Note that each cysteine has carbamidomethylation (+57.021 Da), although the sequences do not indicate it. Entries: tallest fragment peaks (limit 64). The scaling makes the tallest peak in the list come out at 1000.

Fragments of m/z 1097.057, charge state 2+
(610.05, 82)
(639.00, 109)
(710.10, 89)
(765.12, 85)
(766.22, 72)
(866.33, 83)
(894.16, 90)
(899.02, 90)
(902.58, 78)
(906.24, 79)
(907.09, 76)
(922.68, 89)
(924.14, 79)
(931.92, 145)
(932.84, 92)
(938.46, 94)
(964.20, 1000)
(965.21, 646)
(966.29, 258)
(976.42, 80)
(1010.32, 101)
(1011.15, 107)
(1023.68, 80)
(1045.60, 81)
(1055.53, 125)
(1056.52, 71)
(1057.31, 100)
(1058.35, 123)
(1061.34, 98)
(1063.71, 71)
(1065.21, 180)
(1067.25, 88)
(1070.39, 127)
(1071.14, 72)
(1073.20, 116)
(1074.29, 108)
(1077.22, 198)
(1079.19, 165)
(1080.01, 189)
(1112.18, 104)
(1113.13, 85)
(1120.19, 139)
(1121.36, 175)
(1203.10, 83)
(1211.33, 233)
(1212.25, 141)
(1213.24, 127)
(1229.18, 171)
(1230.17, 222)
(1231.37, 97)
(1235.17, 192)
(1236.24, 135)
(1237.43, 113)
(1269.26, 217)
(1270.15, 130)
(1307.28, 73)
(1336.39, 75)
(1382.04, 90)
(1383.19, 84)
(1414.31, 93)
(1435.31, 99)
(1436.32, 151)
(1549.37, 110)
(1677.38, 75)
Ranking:
1) SSGVN(+0.98)AGALTVDGVPIDSYLTR 65%
2) something else 35%
Observed mass: 2192.099 Da
Fragment matches: {"639.00": "y(5)+", "931.92": "y(18)++", "964.20": "y(8)+", "965.21": "y(8)+ iso1", "1073.20": "b(12)+", "1112.18": "b(13)-H2O+", "1120.19": "y(10)+", "1211.33": "b(14)-H2O+", "1229.18": "b(14)+", "1235.17": "y(11)+", "1236.24": "y(11)+ iso1", "1435.31": "y(13)+"}

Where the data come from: For digestion, trypsin was used. Fragmentation by CID. Expect fragment mass errors of up to 0.5 m/z.